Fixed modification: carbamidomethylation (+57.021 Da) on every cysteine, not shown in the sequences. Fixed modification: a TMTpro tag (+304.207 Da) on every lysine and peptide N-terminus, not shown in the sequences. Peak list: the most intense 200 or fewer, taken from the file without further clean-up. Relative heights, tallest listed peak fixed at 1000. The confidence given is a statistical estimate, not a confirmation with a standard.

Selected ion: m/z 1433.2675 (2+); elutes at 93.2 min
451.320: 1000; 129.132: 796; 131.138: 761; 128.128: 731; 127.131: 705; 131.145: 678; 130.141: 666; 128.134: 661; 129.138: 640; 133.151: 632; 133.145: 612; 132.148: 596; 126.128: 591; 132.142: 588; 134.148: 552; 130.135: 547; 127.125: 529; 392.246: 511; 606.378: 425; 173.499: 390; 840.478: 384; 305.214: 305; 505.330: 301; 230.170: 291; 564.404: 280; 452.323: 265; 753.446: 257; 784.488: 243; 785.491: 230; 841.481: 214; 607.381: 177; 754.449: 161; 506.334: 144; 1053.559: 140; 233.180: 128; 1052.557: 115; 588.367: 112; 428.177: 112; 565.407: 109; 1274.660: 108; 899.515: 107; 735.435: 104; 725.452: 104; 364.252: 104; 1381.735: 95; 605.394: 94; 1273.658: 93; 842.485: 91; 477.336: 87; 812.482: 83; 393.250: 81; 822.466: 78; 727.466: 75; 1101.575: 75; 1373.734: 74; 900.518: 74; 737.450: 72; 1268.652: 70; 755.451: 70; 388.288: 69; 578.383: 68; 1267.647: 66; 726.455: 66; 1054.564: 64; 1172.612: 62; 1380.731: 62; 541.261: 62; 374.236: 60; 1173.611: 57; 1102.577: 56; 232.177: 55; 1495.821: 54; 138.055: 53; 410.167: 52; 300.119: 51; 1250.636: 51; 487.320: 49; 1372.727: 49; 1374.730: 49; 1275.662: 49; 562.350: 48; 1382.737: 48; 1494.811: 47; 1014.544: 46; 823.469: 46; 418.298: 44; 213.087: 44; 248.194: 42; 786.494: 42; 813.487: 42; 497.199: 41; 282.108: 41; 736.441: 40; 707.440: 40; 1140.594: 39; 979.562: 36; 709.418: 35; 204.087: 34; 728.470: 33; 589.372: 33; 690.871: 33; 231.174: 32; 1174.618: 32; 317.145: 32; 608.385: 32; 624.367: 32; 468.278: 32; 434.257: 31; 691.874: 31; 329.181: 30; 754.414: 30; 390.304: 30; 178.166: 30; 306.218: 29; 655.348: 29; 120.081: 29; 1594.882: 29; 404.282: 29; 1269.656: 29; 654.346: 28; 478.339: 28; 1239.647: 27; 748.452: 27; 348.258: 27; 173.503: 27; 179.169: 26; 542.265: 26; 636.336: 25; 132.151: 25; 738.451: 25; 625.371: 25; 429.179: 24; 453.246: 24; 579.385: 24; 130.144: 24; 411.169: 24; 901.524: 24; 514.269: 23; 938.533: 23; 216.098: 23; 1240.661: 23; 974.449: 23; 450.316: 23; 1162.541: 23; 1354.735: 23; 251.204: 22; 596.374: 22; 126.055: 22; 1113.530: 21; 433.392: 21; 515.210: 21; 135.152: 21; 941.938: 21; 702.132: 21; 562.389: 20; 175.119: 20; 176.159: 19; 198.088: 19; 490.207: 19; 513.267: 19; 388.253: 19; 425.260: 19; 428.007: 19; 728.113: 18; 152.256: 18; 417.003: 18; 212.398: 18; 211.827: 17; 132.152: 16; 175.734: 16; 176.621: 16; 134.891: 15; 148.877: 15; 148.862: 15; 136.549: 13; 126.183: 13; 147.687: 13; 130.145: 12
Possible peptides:
1. SLTFSPDSQLLVTASDDGYIK, 0.99
PTMs: only the fixed ones
Chemical formula: C116[13C]14H207N25[15N]4O42
Precursor error: -3.5 ppm
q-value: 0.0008
Organism: Rattus norvegicus
Order not fixed by the main ion series: P6-D7, S8-Q9
Assigned peaks: y1 +K 451.320; y2 +I 564.404; y3 +Y 727.466; y4 +G 784.488; y5 +D 899.515; y6 +D 1014.544; y7 +S 1101.575; y8 +A 1172.612; y9 +T 1273.658; y10 +V 1372.727; b1 +S 392.246; b2 +L 505.330; b3 +T 606.378; b4 +F 753.446; b5 +S 840.478; b7 +PD 1052.557; b9 +SQ 1267.647; b10 +L 1380.731; b2-H2O 487.320; b3-H2O 588.367; b4-H2O 735.435; b5-H2O 822.466; a1 364.252; a2 477.336; a3 578.383; a4 725.452; a5 812.482; a9 1239.647; int SQ-H2O 198.088; int PD 213.087; int SQ 216.098; int SPD-H2O 282.108; int SPD 300.119; int SQL 329.181; int PDSQ 428.177; int PDSQL 541.261; int PDSQLL 654.346; imm F 120.081; whole tag 305.214; reporter ion 126.128; reporter ion 127.125; reporter ion 127.131; reporter ion 128.128; reporter ion 128.134; reporter ion 129.132; reporter ion 129.138; reporter ion 130.135; reporter ion 130.141; reporter ion 130.144; reporter ion 130.145; reporter ion 131.138; reporter ion 131.145; reporter ion 132.142; reporter ion 132.148; reporter ion 132.151; reporter ion 132.152; reporter ion 133.145; reporter ion 133.151; reporter ion 134.148; reporter ion 135.152; whole tag 13C 306.218; b1 13C 393.250; int PDSQ 13C 429.179; y1 13C 452.323; a2 13C 478.339; b2 13C 506.334; int PDSQL 13C 542.265; y2 13C 565.407; a3 13C 579.385; b3-H2O 13C 589.372; b3 13C 607.381; b3 13C2 608.385; a4 13C 726.455; y3 13C 728.470; b4-H2O 13C 736.441; b4 13C 754.449; b4 13C2 755.451; y4 13C 785.491; y4 13C2 786.494; a5 13C 813.487; b5-H2O 13C 823.469; b5 13C 841.481; b5 13C2 842.485; y5 13C 900.518; y5 13C2 901.524; b7 13C 1053.559; b7 13C2 1054.564; y7 13C 1102.577; y8 13C 1173.611; y8 13C2 1174.618; b9 13C 1268.652; b9 13C2 1269.656; y9 13C 1274.660; y9 13C2 1275.662; y10 13C 1373.734; y10 13C2 1374.730; b10 13C 1381.735; b10 13C2 1382.737

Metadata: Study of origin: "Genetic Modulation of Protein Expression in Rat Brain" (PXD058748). The sample comes from Rattus norvegicus. Proteins were digested with trypsin. The instrument in this experiment was Orbitrap Fusion; ions were fragmented by HCD.